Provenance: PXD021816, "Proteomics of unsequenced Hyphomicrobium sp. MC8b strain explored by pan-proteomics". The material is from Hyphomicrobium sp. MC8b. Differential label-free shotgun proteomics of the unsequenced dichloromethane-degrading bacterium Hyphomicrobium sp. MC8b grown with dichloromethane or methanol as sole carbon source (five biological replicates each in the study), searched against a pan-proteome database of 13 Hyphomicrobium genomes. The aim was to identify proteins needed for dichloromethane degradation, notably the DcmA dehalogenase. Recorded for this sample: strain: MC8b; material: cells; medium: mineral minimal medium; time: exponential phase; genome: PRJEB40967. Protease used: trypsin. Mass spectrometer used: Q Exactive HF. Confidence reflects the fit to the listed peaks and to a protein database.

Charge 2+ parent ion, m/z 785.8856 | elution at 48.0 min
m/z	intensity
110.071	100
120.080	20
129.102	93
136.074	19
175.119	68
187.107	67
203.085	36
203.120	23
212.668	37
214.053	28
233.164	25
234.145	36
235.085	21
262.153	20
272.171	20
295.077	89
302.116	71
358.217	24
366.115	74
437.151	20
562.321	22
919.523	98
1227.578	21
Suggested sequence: M(ox)M(ox)AASQPFISGAISK
Confidence: 0.90
Could also be: none
Calculated mass: 1569.7531 Da
Precursor error: +2.3 ppm
Share of listed intensity explained: 51%
Bonds covered: 6 of 14
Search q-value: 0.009
Residues the ladder does not order: S5-Q6, P7-I9, S10-I13, S14-K15
Interpreted peaks: 919.523 y(9) | 129.102 y(1)-H2O | 295.077 b(2) | 366.115 b(3) | 302.116 b(3)-CH4SO | 234.145 y(2) | 562.321 y(6) | 437.151 b(4) | 120.080 immonium F